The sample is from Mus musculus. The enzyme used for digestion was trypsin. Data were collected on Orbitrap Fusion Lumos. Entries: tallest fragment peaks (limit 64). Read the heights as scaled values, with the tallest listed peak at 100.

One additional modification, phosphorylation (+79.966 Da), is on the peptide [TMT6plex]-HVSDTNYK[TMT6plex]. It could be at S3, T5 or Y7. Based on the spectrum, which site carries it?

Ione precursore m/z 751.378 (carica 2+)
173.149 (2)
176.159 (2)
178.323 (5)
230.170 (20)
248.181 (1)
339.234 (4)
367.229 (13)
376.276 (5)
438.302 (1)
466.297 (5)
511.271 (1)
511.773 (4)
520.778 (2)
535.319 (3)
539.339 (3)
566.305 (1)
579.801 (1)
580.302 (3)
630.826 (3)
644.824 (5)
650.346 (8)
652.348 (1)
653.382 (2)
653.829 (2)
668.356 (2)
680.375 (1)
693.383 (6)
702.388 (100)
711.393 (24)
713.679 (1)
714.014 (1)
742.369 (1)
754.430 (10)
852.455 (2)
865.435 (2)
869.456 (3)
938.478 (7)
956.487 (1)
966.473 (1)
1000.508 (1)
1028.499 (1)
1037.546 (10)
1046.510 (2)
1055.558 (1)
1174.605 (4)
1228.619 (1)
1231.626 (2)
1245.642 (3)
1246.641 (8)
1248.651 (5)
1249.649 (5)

The observation of y4 at 754.430 and y5 at 869.456 is consistent with S3 and inconsistent with T5. When tested against y2 at 539.339, y4 at 754.430 and y5 at 869.456, the placement at S3 holds and the placement at Y7 does not. The modification is on S3: [TMT6plex]-HVS[Phospho]DTNYK[TMT6plex].

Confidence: 99%
Fragment ions:
230.170	whole tag
339.234	a1
367.229	b1
376.276	y1
438.302	a2
466.297	b2
535.319	b3-H3PO4
539.339	y2
650.346	b4-H3PO4
653.382	y3
702.388	precursor-H3PO4 2+
742.369	precursor-H2O 2+
754.430	y4
865.435	b6-H3PO4
869.456	y5
938.478	y6-H3PO4
1028.499	b7-H3PO4
1037.546	y7-H3PO4